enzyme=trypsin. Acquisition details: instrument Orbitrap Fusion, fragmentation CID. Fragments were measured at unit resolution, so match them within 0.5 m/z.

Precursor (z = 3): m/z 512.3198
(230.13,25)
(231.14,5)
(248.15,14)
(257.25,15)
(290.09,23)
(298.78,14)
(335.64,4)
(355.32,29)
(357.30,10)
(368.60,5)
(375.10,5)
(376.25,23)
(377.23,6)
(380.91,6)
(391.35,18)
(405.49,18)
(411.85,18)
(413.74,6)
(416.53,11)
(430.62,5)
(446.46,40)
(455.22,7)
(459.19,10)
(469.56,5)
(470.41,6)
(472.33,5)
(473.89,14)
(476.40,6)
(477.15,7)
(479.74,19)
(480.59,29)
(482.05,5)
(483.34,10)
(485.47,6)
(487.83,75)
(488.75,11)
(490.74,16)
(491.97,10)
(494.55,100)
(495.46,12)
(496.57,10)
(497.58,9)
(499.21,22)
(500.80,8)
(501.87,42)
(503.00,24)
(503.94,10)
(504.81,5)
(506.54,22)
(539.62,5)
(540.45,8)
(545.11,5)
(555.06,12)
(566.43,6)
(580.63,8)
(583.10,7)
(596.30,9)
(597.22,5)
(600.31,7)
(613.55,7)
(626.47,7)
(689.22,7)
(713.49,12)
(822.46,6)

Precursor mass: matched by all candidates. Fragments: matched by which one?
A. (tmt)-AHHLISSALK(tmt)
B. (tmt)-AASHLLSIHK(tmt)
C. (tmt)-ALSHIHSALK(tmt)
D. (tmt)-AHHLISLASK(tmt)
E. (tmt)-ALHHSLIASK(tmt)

Candidate B: (tmt)-AASHLLSIHK(tmt). A count of matched b and y ions gives 4 for A, 15 for B, 3 for C, 3 for D and 3 for E.

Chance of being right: 99%
Peak assignments: 376.25: y(1), 257.25: y(2)(2+), 626.47: y(3), 713.49: y(4), 357.30: y(4)(2+), 413.74: y(5)(2+), 470.41: y(6)(2+), 459.19: b(3), 596.30: b(4), 298.78: b(4)(2+), 355.32: b(5)(2+), 822.46: b(6), 411.85: b(6)(2+), 580.63: b(9)(2+), 446.46: b(7)-18(2+), 506.54: parent-18(3+), 377.23: y(1)+i